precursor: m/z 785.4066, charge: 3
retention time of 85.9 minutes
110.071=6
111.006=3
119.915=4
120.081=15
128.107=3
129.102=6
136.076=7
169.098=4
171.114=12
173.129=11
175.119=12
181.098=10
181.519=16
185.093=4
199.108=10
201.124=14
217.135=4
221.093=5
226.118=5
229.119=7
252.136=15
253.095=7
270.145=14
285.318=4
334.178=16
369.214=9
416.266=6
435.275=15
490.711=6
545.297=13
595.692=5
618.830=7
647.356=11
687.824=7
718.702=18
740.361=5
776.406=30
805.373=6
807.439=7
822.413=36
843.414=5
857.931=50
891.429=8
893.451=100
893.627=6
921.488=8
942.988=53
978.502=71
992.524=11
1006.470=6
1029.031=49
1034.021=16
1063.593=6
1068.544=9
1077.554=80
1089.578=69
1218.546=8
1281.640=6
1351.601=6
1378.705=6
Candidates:
1. VTPTAVAAGLVRPDDDEPDLFR - 0.99
Modified residues: none | Error: +2.8 ppm | Explained intensity: 70% | Cleavages seen: 14 of 21 | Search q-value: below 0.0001 | Protein: protein-tyrosine-phosphatase (TGME49_268770, S8EXR4) | Location: 307-328 | Taxon: Toxoplasma gondii | Neutral mass: 2353.198 Da
Identified fragments:
- F immonium, 120.08
- int AV, 171.11
- a2, 173.13
- y1, 175.12
- int TP-H2O, 181.10
- int TP, 199.11
- b2, 201.12
- int DL, 229.12
- int PTA-H2O, 252.14
- int PTA, 270.15
- int PTAV, 369.21
- y3, 435.28
- y5, 647.36
- y11^2+, 687.82
- y20^3+, 718.70
- y6, 776.41
- y14^2+, 822.41
- y15^2+, 857.93
- y7, 891.43
- y16^2+, 893.45
- y17^2+, 942.99
- y18^2+, 978.50
- y19^2+, 1029.03
- y20-H2O^2+, 1068.54
- y20^2+, 1077.55
- y10, 1218.55

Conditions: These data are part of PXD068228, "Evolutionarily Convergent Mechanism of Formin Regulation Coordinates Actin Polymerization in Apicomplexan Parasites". Source organism: Toxoplasma gondii ME49. Sample details: strain: ME49; extract: in-gel tryptic digest. The digestion used trypsin. Data acquired on Orbitrap Eclipse.